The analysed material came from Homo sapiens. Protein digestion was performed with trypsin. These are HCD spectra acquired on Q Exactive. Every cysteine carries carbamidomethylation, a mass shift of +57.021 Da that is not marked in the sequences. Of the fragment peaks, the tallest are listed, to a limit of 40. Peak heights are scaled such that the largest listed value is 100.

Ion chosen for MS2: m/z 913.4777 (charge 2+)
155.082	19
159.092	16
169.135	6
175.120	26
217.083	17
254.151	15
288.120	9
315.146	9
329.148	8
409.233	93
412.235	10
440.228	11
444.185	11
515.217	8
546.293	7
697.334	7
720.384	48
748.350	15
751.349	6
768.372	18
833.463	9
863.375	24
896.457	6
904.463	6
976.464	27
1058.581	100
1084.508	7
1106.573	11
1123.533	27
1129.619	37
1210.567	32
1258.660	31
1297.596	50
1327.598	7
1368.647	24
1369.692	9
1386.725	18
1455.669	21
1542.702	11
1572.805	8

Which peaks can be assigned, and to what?
y1 +R (175.12); y3 +PH (409.23); y6 +PVD (720.38); y7 +L (833.46); y9 +PQ (1058.58); y10 +A (1129.62); y11 +E (1258.66); y12 +Q (1386.73); y13 +W (1572.81); b2 +GP (155.08); b3 +V (254.15); b4 +W (440.23); b6 +QE (697.33); b7 +A (768.37); b10 +PQL (1106.57); y12-NH3 (1369.69); b7-NH3 (751.35); b9-NH3 (976.46); a4 (412.24); parent-H2O^2 (904.46); internal WQ (315.15); internal QEA (329.15); imm W (159.09)

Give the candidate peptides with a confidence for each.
{"GPVWQEAPQLPVDPHR": "99%"}

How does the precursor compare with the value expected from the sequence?
Theory gives m/z 913.4708; the error is then +7.5 ppm.